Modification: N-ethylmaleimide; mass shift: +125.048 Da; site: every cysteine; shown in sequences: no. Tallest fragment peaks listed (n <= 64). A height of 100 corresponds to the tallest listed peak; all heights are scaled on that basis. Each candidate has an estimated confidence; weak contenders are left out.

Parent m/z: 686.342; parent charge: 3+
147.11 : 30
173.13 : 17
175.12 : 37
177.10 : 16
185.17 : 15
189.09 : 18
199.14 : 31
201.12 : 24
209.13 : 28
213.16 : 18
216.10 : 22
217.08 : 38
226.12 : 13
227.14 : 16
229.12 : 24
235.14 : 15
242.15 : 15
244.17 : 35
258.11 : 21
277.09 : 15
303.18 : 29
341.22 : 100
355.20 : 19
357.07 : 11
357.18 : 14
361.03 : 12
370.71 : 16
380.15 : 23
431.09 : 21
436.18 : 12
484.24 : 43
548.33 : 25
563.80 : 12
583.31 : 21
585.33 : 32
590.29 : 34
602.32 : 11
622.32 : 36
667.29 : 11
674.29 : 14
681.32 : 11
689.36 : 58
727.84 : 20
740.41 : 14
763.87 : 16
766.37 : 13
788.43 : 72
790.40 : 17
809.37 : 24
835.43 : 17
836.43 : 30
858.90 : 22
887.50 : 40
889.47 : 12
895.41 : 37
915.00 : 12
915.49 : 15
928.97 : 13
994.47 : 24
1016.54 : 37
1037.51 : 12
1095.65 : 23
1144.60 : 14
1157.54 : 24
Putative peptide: VEDKGNCIYAVHYVPPK - 0.99
Mods: only the fixed ones
Molecular formula: C94H141N23O27S
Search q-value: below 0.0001
Protein match: Filamin-A (cher, Q9VEN1)
Protein positions: 1080-1096
Precursor neutral mass: 2056.004 Da
Ion assignments:
y1+: 147.11
a2+: 201.12
y2-NH3+: 227.14
b2+: 229.12
y2+: 244.17
y3+: 341.22
y6++: 370.71
b7++: 436.18
y10-NH3++: 585.33
b12++: 727.84
y6+: 740.41
b13++: 809.37
b14++: 858.90

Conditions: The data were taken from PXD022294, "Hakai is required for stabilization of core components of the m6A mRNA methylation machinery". The sample comes from Drosophila melanogaster. Recorded for this sample: strain: S2R+; material: cells; genotype: control knockdown (lacZ dsRNA). The digestion used trypsin. Acquisition: HCD on Q Exactive Plus.